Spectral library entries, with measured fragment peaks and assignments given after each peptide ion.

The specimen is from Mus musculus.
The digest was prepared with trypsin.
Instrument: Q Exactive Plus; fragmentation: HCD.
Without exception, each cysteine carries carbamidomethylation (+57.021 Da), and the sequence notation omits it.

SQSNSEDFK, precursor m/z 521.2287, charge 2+
{74.061, 10},{82.725, 5},{84.045, 10} imm(E-H2O),{84.081, 74} imm(K-NH3),{86.097, 29},{97.441, 10},{97.447, 21},{98.112, 5},{101.071, 9} imm(Q),{105.066, 100}
{110.071, 13},{120.081, 8} imm(F),{122.461, 6},{129.102, 89} y1-H2O+,{130.086, 24} y1-NH3+,{133.043, 6},{136.076, 7},{147.113, 66} y1+,{148.460, 5},{153.032, 5}
{164.034, 8},{167.055, 9},{171.076, 7},{175.119, 11},{181.060, 40},{198.087, 10} b2-H2O+,{199.071, 10} b2-NH3+,{202.083, 9},{216.097, 59} b2+,{216.193, 6}
{224.977, 5},{228.133, 7},{256.129, 37},{260.197, 25},{261.155, 7},{262.102, 11},{266.114, 21},{272.175, 7},{284.124, 11},{294.181, 98} y2+
{299.061, 32},{301.060, 34},{303.129, 7} b3+,{332.109, 8} int(SED),{337.151, 8},{346.975, 10},{361.025, 6},{375.195, 12},{409.207, 22} y3+,{412.258, 7}
{445.973, 6},{457.319, 11},{503.298, 43},{504.284, 42},{530.257, 10},{533.185, 7},{625.283, 27} y5+,{686.365, 7},{714.469, 8},{739.318, 7} y6+
{744.381, 6},{756.395, 7},{757.406, 7},{826.357, 66} y7+,{988.752, 8}
Match confidence: firm

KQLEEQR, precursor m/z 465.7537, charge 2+
{66.216, 2},{70.066, 3},{74.928, 2},{77.845, 1},{82.643, 1},{84.045, 9} imm(E-H2O),{84.076, 2},{84.082, 100} imm(K-NH3),{84.085, 2},{86.097, 8} imm(L/I)
{89.157, 1},{97.443, 7},{101.072, 6} imm(Q),{101.108, 8} a1+,{102.056, 10} imm(E),{102.092, 1},{109.709, 1},{110.072, 6},{112.076, 2},{122.428, 1}
{129.066, 2},{129.103, 66},{129.112, 2} imm(R),{130.050, 1},{147.113, 5},{158.093, 1} y1-NH3+,{159.077, 1},{175.119, 12} y1+,{195.115, 1},{197.129, 2}
{205.098, 3},{222.124, 3},{223.155, 1},{239.150, 8} b2-H2O+,{240.098, 1},{240.134, 10} b2-NH3+,{241.132, 1},{257.162, 2} b2+,{286.148, 1} y2-NH3+,{288.203, 1}
{301.187, 2},{303.179, 14} y2+,{353.220, 1} b3-NH3+,{360.028, 2},{361.029, 5},{362.027, 7},{370.246, 1} b3+,{432.088, 2},{432.219, 6} y3+,{475.542, 1}
{561.265, 14} y4+,{588.296, 1},{655.768, 1},{674.347, 44} y5+,{784.394, 2} y6-H2O+,{785.383, 8} y6-NH3+,{802.408, 30} y6+,{803.398, 8}
Match confidence: firm